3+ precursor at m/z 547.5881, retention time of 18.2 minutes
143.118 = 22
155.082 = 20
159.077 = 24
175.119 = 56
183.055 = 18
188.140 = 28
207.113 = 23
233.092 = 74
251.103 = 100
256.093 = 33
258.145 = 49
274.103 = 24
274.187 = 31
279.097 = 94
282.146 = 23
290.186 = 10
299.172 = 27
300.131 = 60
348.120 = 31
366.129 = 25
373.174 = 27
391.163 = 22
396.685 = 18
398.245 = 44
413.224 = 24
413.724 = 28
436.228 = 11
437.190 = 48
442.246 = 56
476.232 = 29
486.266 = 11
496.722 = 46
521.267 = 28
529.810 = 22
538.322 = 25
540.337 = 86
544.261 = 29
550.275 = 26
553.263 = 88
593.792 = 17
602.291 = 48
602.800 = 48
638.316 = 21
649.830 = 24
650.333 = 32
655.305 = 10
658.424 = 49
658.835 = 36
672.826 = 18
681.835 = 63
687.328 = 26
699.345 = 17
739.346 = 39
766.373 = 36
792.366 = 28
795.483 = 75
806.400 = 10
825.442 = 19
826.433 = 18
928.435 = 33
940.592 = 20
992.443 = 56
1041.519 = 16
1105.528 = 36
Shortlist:
1. YDSAVLGTM[Oxidation]HLHHGS	99%
PTMs: oxidation on M9 | Chemical formula: C70H105N21O23S | Precursor error: +0.7 ppm | Matched intensity: 50% | From protein: Ankyrin repeat domain-containing protein 10 (ANKRD10, Q9NXR5) | Protein positions: 406-420 | Species: Homo sapiens | Precursor neutral mass: 1639.742 Da | Stretches of unproven order: G7-M9, H13-S15
Peak assignments:
143.118 = 22 "none"
155.082 = 20 "none"
159.077 = 24 "none"
175.119 = 56 "none"
183.055 = 18 "none"
188.140 = 28 "none"
207.113 = 23 "none"
233.092 = 74 "none"
251.103 = 100 "a2"
256.093 = 33 "internal DSA-H2O"
258.145 = 49 "internal SAV"
274.103 = 24 "internal DSA"
274.187 = 31 "none"
279.097 = 94 "b2"
282.146 = 23 "none"
290.186 = 10 "none"
299.172 = 27 "none"
300.131 = 60 "y3"
348.120 = 31 "b3-H2O"
366.129 = 25 "b3"
373.174 = 27 "internal DSAV"
391.163 = 22 "none"
396.685 = 18 "none"
398.245 = 44 "none"
413.224 = 24 "none"
413.724 = 28 "none"
436.228 = 11 "none"
437.190 = 48 "y4"
442.246 = 56 "none"
476.232 = 29 "none"
486.266 = 11 "none"
496.722 = 46 "y9^2"
521.267 = 28 "y10-CH4SO^2"
529.810 = 22 "none"
538.322 = 25 "none"
540.337 = 86 "none"
544.261 = 29 "y10-H2O^2"
550.275 = 26 "y5"
553.263 = 88 "y10^2"
593.792 = 17 "none"
602.291 = 48 "none"
602.800 = 48 "y11^2"
638.316 = 21 "y12^2"
649.830 = 24 "y13-CH4SO^2"
650.333 = 32 "y13-CH4SO^2 iso1"
655.305 = 10 "none"
658.424 = 49 "none"
658.835 = 36 "none"
672.826 = 18 "y13-H2O^2"
681.835 = 63 "y13^2"
687.328 = 26 "y6"
699.345 = 17 "none"
739.346 = 39 "y14^2"
766.373 = 36 "none"
792.366 = 28 "none"
795.483 = 75 "none"
806.400 = 10 "none"
825.442 = 19 "none"
826.433 = 18 "none"
928.435 = 33 "y9-CH4SO"
940.592 = 20 "none"
992.443 = 56 "y9"
1041.519 = 16 "y10-CH4SO"
1105.528 = 36 "y10"

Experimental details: This one is from Homo sapiens. Experimental condition: run type: fraction series; strain: Jurkat; material: cell lysate; extract: ubiquitinated peptides (COFRADIC enrichment); method: Q Exactive. Ion dissociation was performed by HCD.